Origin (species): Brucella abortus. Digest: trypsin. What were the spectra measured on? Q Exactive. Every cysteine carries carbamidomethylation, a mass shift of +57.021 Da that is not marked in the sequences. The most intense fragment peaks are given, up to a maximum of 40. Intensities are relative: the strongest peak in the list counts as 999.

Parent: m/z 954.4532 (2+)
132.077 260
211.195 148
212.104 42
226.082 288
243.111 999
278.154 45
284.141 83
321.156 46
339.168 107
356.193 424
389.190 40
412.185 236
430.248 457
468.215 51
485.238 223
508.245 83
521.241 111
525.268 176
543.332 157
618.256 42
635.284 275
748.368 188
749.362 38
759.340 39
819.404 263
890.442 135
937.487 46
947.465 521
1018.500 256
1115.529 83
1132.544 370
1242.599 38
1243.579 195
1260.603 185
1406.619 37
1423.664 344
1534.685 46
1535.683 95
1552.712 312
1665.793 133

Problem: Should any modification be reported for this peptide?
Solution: No, none to report.

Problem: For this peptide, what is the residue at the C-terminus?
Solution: Lysine, symbol K.

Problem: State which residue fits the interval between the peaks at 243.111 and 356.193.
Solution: Delta = 113.082; match: leucine or isoleucine (L/I) (residue mass 113.084).

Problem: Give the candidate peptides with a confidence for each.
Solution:
* NQIEYQNAGAALNNEMK [very high]

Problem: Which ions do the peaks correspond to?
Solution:
b_2-NH3	226.082
b_2	243.111
y_2	278.154
b_3-NH3	339.168
b_3	356.193
y_3-H2O	389.190
b_4-NH3	468.215
b_4	485.238
y_4	521.241
y_5-NH3	618.256
y_5	635.284
y_6	748.368
b_6-NH3	759.340
y_7	819.404
y_8	890.442
y_9	947.465
y_10	1018.500
y_11	1132.544
y_12-H2O	1242.599
y_12-NH3	1243.579
y_12	1260.603
y_13	1423.664
y_14-NH3	1535.683
y_14	1552.712
y_15	1665.793

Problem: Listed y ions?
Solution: y2, y4, y5, y6, y7, y8, y9, y10, y11, y12, y13, y14 and y15.

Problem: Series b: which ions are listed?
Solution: b2, b3 and b4.